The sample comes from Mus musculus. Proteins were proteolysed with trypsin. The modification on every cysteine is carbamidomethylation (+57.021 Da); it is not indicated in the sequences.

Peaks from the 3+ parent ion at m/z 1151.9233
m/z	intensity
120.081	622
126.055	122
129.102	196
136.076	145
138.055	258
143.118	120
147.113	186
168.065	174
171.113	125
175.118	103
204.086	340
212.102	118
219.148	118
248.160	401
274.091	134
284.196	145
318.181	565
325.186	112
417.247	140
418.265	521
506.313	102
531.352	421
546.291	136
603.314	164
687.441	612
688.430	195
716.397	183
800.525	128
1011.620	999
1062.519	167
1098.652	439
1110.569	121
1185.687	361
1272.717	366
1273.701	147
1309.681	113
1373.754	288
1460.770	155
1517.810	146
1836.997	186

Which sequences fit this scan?
GIFVEGLSCVLDGIFGTGNGSTSSSPNIGVLGITK
Estimated probability: 99%

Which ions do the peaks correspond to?
imm F 120.08; y1-H2O 129.10; a2 143.12; y1 147.11; b2 171.11; internal PN 212.10; y2 248.16; internal LGI 284.20; b3 318.18; internal PNI 325.19; b4 417.25; y4 418.27; y10++ 506.31; y5 531.35; b5 546.29; b6 603.31; y7 687.44; b7 716.40; y8 800.53; y10 1011.62; b10 1062.52; y11 1098.65; y12 1185.69; y13 1272.72; y14 1373.75; y16 1517.81

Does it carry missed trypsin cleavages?
No missed cleavages.

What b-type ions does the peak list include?
b2, b3, b4, b5, b6, b7 and b10.

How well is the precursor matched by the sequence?
Theoretical m/z 1151.9239; mass error -0.5 ppm.